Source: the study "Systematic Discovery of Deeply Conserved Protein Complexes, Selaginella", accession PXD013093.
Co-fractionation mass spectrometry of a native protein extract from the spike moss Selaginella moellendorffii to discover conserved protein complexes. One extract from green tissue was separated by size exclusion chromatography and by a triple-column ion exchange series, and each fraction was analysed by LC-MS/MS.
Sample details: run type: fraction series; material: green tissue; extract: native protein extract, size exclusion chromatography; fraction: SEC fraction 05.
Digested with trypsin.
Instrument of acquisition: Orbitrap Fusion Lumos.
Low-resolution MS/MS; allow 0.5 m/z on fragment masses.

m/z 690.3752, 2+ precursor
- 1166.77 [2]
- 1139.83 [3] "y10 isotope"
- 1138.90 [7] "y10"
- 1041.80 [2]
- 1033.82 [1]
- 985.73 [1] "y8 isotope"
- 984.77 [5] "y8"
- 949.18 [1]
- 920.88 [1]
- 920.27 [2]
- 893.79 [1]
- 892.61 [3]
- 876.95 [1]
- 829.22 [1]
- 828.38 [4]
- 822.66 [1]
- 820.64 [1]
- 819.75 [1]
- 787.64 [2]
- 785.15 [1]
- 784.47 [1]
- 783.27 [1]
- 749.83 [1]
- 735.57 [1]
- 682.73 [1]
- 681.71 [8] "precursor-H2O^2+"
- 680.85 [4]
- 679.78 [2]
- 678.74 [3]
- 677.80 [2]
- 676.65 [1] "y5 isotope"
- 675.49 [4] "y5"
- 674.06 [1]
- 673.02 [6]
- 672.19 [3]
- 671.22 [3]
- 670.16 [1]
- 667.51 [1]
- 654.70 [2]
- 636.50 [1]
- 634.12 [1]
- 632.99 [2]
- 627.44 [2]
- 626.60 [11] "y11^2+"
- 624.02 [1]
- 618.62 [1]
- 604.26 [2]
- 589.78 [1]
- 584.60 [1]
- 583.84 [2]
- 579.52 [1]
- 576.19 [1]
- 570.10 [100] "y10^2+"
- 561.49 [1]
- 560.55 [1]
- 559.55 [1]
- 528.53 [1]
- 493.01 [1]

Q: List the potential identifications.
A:
1) GALPGPVLDWAQR (prob. 99%)

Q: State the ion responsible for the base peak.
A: At m/z 570.10 the ion is y10^2+, which denotes the last 10 residues (PGPVLDWAQR), charge 2+.

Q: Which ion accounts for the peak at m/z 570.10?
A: The peak at m/z 570.10 comes from y10^2+, that is, the last 10 residues (PGPVLDWAQR), charge 2+.

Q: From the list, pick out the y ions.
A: y5, y8, y10 and y11.